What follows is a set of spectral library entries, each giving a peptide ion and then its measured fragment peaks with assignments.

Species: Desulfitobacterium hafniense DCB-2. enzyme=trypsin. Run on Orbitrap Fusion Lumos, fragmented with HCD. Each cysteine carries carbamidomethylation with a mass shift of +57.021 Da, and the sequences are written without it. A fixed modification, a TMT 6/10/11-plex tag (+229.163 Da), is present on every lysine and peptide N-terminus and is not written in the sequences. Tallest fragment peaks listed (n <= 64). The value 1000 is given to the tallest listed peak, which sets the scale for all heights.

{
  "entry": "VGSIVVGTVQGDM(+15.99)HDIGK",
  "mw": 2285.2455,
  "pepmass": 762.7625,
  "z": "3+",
  "mz": [110.072,173.130,173.151,178.250,178.256,188.161,221.105,228.136,230.172,240.136,253.095,291.188,301.246,305.184,315.262,329.242,336.133,343.258,357.216,376.279,386.263,399.741,400.132,433.301,445.298,473.297,508.185,522.308,527.380,546.386,556.371,558.386,568.370,582.803,586.382,619.217,657.456,661.414,685.450,741.763,755.443,767.440,770.466,781.435,784.520,798.474,838.951,841.541,881.513,914.590,924.513,924.581,927.492,942.589,996.542,1023.647,1041.661,1053.562,1164.595,1169.717,1181.620,1341.768,1367.753,1370.738],
  "intensity": [319,52,56,376,227,49,79,50,637,166,147,50,184,51,83,138,102,120,54,183,64,150,50,809,72,333,53,76,56,677,65,173,63,59,654,60,73,719,1000,98,92,62,57,53,404,219,86,265,159,75,62,229,48,335,59,92,101,221,97,78,101,143,51,65],
  "assignment": ["imm. H","","","","","","","VQ internal","tag ion","","HD internal","","a1","","","b1","","","GSIV internal","y1","b2","y5++","DM(+15.99)H internal","y2","a3","b3","","","","y3","","a4","b4-H2O","","b4","","a5","y4","b5","","","","","","b6","y5","","b7","y6-CH4SO","a8","","b8-H2O","b16++","b8","y7-CH4SO","b9-H2O","b9","y8-CH4SO","","b10","y9-CH4SO","b12","",""]
}
Conf.: secure

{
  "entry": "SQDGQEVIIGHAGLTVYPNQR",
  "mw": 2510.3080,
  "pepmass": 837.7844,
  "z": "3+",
  "mz": [102.056,110.072,167.094,175.121,178.250,178.256,181.110,195.089,209.105,212.105,230.172,248.116,254.152,266.127,280.650,286.153,294.122,300.156,308.175,309.161,317.205,317.675,323.149,340.165,351.217,373.190,400.197,408.240,436.234,437.713,445.265,454.245,480.225,487.248,497.251,514.278,560.293,617.315,634.343,660.316,677.343,717.378,732.893,745.375,761.403,776.412,846.424,857.394,859.461,874.418,877.460,945.492,973.487,990.544,1047.567,1058.576,1086.573,1118.604,1199.656,1255.663,1256.676,1312.686,1425.771,1538.856],
  "intensity": [39,492,125,110,115,59,51,174,111,48,144,38,34,82,45,40,39,33,50,41,56,37,33,64,35,34,51,39,50,110,110,43,55,53,234,208,357,139,63,96,146,60,40,339,40,115,162,38,41,1000,212,140,806,77,524,56,371,543,124,102,279,279,123,43],
  "assignment": ["imm. E","imm. H","GH-CO internal","y1","","","HA-CO internal","GH internal","HA internal","PN internal","tag ion","","","GHA internal","","y2-NH3","","","IGH internal","","b1","","GHAG internal","PNQ internal","","","y3-NH3","","","","b2","","","","y4-NH3","y4","b3","b4","","y5-NH3","y5","a5","b12++","b5","b13++","y6","a6","b6-NH3","b15-H2O++","b6","y7","a7","b7","y8","y9","a8","b8","y10","b9","y11","b10","y12","y13","y14"]
}
Conf.: secure

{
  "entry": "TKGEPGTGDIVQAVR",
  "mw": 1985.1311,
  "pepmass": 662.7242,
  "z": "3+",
  "mz": [100.113,101.072,110.072,136.077,155.082,158.094,173.151,175.120,178.252,200.105,203.159,230.172,244.160,331.221,375.209,376.279,410.728,418.254,423.781,428.181,437.778,444.304,447.317,463.311,514.815,518.354,548.276,548.777,572.355,619.403,630.399,630.901,648.383,650.377,651.366,653.858,657.053,678.371,685.440,707.907,717.419,723.400,748.446,749.409,757.443,774.461,775.464,819.481,820.447,857.490,874.548,879.495,906.508,914.519,915.018,915.517,929.037,948.505,958.536,1015.560,1112.613,1144.593,1298.674,1671.894],
  "intensity": [319,86,119,97,99,93,94,552,555,153,95,1000,101,157,91,487,142,196,371,138,486,90,360,209,94,236,98,102,100,233,92,156,105,101,933,91,109,303,503,329,132,144,269,658,150,162,200,117,187,296,123,136,93,268,417,696,150,212,148,119,752,172,112,96],
  "assignment": ["","imm. Q","","","","y1-NH3","","y1","","","","tag ion","","b1","","","","","","PGTGD internal","b4++","","","","b6++","","","","y5","","","","","","b9++","","precursor-NH3+++","","y6","b10++","","","","","b11++","","","","","y8","b4","","","","","","","","y9","y10","y11","","y13",""]
}
Conf.: secure

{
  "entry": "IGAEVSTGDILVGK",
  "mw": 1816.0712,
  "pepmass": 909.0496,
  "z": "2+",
  "mz": [109.588,110.072,120.082,123.109,136.077,138.256,139.551,142.017,142.308,150.286,151.751,164.536,166.913,173.151,175.120,178.250,178.257,181.099,183.340,186.154,188.161,189.941,192.314,193.785,198.419,206.832,226.110,227.388,230.172,230.179,240.056,246.771,253.603,269.606,276.444,315.262,331.221,343.257,352.548,376.280,400.280,418.472,429.269,432.714,433.301,497.299,532.370,548.278,559.324,572.369,600.360,699.428,758.541,771.994,813.852,1059.562,1172.649,1243.700,1285.734,1306.101,1506.994,1582.001,1635.993,1789.696],
  "intensity": [42,50,55,55,104,55,53,48,44,51,56,48,50,84,144,1000,403,62,56,71,72,52,54,57,54,59,56,58,873,100,55,62,56,73,63,116,74,99,69,166,83,62,100,77,267,79,121,100,133,65,274,124,92,66,79,334,137,80,85,68,76,75,82,90],
  "assignment": ["","","","","","","","","","","","","","","","","","","","","","","","","","","","","tag ion","","","","","","","a1","","b1","","y1","b2","","","","y2","","y3","","","a4","b4","b5","y5","","","b9","b10","","b11","","","","",""]
}
Conf.: secure

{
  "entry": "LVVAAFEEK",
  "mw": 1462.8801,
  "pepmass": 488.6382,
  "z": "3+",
  "mz": [102.056,103.055,104.219,105.832,108.968,112.742,112.779,114.454,117.098,118.087,118.176,119.696,119.717,120.078,120.082,120.438,120.972,132.091,135.622,150.794,151.399,178.250,178.256,181.148,191.119,197.167,208.420,214.139,230.172,241.084,244.159,249.125,277.120,313.246,315.262,315.671,343.257,376.279,414.331,418.998,442.327,450.944,478.771,505.323,508.953,513.400,541.395,584.438,612.433,616.355,634.366,647.465,655.473,674.307,683.470,697.524,742.149,781.436,802.544,830.541,1019.910,1240.304,1250.833,1439.775],
  "intensity": [60,19,14,15,16,16,18,16,18,18,18,17,18,25,1000,16,18,17,27,21,25,170,109,30,57,27,23,23,263,35,55,86,70,27,81,27,323,451,89,28,518,29,30,551,32,57,530,30,806,156,428,33,34,33,605,28,31,102,47,65,32,30,31,31],
  "assignment": ["imm. E","","","","","","","","","","","","","","imm. F","","","","","","","","","","","","","","tag ion","","y2-H2O++","FE-CO internal","FE internal","","a1","","b1","y1","a2","","b2","","","y2","","a3","b3","a4","b4","y3-H2O","y3","","a5","","b5","","","y4","a6","b6","","","",""]
}
Conf.: secure